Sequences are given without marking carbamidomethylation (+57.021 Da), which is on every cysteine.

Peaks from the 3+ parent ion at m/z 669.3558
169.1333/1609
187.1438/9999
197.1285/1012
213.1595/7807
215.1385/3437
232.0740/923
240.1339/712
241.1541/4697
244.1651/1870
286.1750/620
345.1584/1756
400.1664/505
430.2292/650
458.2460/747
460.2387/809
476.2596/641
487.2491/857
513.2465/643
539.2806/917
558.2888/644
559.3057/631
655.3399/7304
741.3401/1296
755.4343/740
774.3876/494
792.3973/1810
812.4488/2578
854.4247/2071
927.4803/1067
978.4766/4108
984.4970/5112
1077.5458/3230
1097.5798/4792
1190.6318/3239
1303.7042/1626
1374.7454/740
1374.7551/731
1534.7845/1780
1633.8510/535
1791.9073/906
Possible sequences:
- TLASVCALLVWHPAGPGEK | secure
Matched intensity: 64%; Cleavages seen: 14 of 18; Neutral mass: 2005.046 Da; Order not fixed by the main ion series: T1-L2, P16-K19
Fragment matches:
169.1333/1609 <unknown>
187.1438/9999 <a2>
197.1285/1012 <b2-H2O>
213.1595/7807 <internal-LV>
215.1385/3437 <b2>
232.0740/923 <internal-CA>
240.1339/712 <unknown>
241.1541/4697 <unknown>
244.1651/1870 <unknown>
286.1750/620 <b3>
345.1584/1756 <internal-CAL>
400.1664/505 <unknown>
430.2292/650 <y4>
458.2460/747 <internal-CALL>
460.2387/809 <unknown>
476.2596/641 <unknown>
487.2491/857 <y5>
513.2465/643 <unknown>
539.2806/917 <y10++>
558.2888/644 <y6>
559.3057/631 <unknown>
655.3399/7304 <y7>
741.3401/1296 <unknown>
755.4343/740 <unknown>
774.3876/494 <y8-H2O>
792.3973/1810 <y8>
812.4488/2578 <unknown>
854.4247/2071 <unknown>
927.4803/1067 <unknown>
978.4766/4108 <y9>
984.4970/5112 <unknown>
1077.5458/3230 <y10>
1097.5798/4792 <unknown>
1190.6318/3239 <y11>
1303.7042/1626 <y12>
1374.7454/740 <unknown>
1374.7551/731 <y13>
1534.7845/1780 <y14>
1633.8510/535 <y15>
1791.9073/906 <y17>

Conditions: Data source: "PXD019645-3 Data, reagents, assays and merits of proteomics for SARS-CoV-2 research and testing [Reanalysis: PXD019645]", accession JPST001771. Sample details: material: cells. Digestion: trypsin. What were the spectra measured on? Orbitrap Fusion Lumos.